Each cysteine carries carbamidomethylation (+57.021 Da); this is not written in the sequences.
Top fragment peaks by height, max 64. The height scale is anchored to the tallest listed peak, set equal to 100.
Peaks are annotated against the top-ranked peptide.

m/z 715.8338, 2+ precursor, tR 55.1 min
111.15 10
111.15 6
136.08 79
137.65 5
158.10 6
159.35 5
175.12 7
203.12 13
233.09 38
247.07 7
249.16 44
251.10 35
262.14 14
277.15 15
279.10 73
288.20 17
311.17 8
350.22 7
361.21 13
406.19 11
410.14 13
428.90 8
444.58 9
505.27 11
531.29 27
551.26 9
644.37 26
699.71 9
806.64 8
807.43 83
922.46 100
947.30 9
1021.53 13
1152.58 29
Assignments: 175.12 is y1 | 288.20 is y2 | 531.29 is y4 | 644.37 is y5 | 807.43 is y6 | 922.46 is y7 | 1021.53 is y8 | 1152.58 is y9 | 279.10 is b2 | 410.14 is b3 | 251.10 is a2 | 247.07 is DM internal | 249.16 is YL-CO internal | 277.15 is YL internal | 136.08 is Y immonium
Best candidate: YDMVDYLNELR
Posterior probability: 99%
Lower-ranked matches: n/a
PTMs: none
Chemical formula: C63H95N15O21S
Monoisotopic mass: 1429.6548 Da
Source protein: Importin subunit beta-1 (KPNB1, Q14974)
Organism: Homo sapiens

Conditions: Sample source (organism): Homo sapiens. Peptide fragmentation: HCD.